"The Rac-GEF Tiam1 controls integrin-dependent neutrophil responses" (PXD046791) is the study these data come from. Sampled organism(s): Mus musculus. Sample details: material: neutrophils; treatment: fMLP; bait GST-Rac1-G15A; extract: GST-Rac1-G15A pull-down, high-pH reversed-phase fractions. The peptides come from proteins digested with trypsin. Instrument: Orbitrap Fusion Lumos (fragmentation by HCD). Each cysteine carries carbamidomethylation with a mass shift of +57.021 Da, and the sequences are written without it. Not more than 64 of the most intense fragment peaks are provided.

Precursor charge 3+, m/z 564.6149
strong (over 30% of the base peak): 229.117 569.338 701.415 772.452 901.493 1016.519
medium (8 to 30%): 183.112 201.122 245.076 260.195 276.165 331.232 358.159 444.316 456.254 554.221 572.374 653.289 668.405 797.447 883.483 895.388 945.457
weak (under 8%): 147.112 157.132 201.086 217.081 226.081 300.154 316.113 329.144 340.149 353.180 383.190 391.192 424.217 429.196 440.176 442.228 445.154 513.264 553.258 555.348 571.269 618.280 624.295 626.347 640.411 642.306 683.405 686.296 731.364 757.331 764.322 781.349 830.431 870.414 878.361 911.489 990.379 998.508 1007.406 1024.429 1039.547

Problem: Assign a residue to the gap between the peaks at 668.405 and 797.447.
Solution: The distance between the peaks is 129.042, which fits the residue mass of glutamate (E), 129.043.

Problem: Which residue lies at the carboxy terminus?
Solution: R = arginine.

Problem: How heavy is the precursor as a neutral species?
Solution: Subtract 1.00728 from the m/z and multiply the result by 3: 1690.823 Da.

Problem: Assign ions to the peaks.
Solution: 276.165: y2 | 391.192: y3 | 554.221: y4 | 653.289: y5 | 781.349: y6 | 895.388: y7 | 1024.429: y8 | 456.254: b4 | 569.338: b5 | 668.405: b6 | 797.447: b7 | 911.489: b8 | 1039.547: b9 | 764.322: y6-NH3 | 878.361: y7-NH3 | 1007.406: y8-NH3 | 640.411: a6 | 300.154: ADI internal

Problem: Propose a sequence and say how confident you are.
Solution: IRADIVENQVM(diox)DTR [90%]